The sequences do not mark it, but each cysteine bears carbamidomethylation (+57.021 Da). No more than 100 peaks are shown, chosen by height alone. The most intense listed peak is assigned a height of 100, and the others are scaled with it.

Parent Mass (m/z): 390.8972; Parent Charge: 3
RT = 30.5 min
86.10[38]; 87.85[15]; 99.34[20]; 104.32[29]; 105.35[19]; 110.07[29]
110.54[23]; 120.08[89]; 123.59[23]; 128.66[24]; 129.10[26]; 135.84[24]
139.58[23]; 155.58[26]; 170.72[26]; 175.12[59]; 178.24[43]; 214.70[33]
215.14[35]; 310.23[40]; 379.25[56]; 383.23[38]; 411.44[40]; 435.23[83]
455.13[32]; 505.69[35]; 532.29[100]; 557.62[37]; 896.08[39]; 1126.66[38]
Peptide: KIHFLPPYR (near certain)
Chemical formula: C58H87N15O11; Error: -1.0 ppm; Matched intensity: 40%; Residues the ladder does not order: K1-H3, F4-L5, P7-Y8
Peak assignments:
  86.10 Imm-L/I
  110.07 Imm-H
  120.08 Imm-F
  175.12 y(1)
  379.25 b(3)
  435.23 y(3)
  532.29 y(4)

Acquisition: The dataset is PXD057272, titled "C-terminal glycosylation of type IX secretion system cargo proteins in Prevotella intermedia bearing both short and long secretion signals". Sample source (organism): Prevotella intermedia ATCC 25611 = DSM 20706. The sample: strain: ATCC 25611; medium: brain-heart infusion and tryptic soy broth with hemin, vitamin K and cysteine; time: 24 h growth. For digestion, trypsin was used. The instrument used was Orbitrap Fusion Lumos.